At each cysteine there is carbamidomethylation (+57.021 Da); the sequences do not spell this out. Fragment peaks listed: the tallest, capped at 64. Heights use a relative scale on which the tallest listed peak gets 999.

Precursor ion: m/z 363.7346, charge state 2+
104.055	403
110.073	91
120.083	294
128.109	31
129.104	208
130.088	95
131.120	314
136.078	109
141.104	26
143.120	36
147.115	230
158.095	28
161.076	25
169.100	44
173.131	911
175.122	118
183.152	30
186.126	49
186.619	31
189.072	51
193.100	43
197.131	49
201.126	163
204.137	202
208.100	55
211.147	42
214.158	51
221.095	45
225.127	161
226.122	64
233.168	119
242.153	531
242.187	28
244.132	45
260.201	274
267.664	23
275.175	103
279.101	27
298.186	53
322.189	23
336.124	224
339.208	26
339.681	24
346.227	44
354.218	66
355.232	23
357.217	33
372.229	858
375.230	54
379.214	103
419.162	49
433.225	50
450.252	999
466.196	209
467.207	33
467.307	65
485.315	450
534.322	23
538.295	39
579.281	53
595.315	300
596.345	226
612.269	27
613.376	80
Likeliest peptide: LQLPAGK, 0.60; LQIPAGK, 0.35
Assigned peaks for the leading candidate: 372.229 [y4], 242.153 [b2], 485.315 [y5], 147.115 [y1], 596.345 [y6-17], 129.104 [y1-18], 204.137 [y2], 225.127 [b2-17], 275.175 [y3], 130.088 [y1-17], 613.376 [y6], 354.218 [y4-18], 226.122 [internal-PAG], 214.158 [a2], 186.126 [y2-18], 186.619 [y4^2], 339.208 [internal-QLP]

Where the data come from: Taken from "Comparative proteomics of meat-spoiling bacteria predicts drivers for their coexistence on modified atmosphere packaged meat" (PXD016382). The sample: material: bacterial cells; medium: meat simulation medium; time: exponential growth phase. The peptides result from digestion with trypsin. Acquired on Q Exactive HF-X with HCD.